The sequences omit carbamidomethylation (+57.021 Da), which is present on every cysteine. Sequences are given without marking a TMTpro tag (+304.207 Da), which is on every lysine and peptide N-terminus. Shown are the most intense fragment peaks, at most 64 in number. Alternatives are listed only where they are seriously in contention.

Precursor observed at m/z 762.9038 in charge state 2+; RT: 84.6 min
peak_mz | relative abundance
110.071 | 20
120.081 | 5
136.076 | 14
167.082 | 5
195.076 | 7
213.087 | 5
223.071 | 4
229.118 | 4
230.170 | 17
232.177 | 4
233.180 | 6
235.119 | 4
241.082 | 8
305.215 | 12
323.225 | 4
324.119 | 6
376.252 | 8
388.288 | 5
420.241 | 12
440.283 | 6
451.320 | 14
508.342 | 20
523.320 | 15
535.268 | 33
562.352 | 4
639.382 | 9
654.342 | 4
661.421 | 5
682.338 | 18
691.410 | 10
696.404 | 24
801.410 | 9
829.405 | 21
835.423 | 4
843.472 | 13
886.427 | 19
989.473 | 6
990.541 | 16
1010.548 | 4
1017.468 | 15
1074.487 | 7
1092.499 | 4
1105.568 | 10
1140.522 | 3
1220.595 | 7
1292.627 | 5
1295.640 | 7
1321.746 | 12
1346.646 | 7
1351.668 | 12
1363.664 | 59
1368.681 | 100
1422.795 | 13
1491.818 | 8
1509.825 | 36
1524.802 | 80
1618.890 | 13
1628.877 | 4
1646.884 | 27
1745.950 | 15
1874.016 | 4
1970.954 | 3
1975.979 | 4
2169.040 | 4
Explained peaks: 451.320: y1+ +K | 508.342: y2+ +G | 639.382: y3+ +M | 696.404: y4+ +G | 843.472: y5+ +F | 990.541: y6+ +F | 1105.568: y7+ +D | 420.241: b1+ +D | 535.268: b2+ +D | 682.338: b3+ +F | 829.405: b4+ +F | 886.427: b5+ +G | 1017.468: b6+ +M | 1074.487: b7+ +G | 654.342: a3+ | 801.410: a4+ | 989.473: a6+ | 1524.802: parent+ | 120.081: immonium F | 305.215: cleaved tag
Hits:
1) DDFFGMGK: near certain
PTMs: only the fixed ones | Mass error: -0.6 ppm | Explained intensity: 40% | Cleavages seen: 7 of 7 | Observed mass: 1523.793 Da | Residues the ladder does not order: none

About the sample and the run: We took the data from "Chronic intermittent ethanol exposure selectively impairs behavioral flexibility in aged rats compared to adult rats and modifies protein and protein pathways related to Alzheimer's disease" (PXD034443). Organism: Rattus norvegicus. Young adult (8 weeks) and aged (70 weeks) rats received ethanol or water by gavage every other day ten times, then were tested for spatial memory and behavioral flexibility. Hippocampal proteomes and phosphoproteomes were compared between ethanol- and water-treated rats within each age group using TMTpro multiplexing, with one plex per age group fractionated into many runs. Conditions of this sample: material: hippocampus; time: young adult (8 weeks old at start); tmt mix: ethanol gavage and water gavage rats; fraction: 5. Proteins were proteolysed with trypsin. The measurements were made on Q Exactive HF.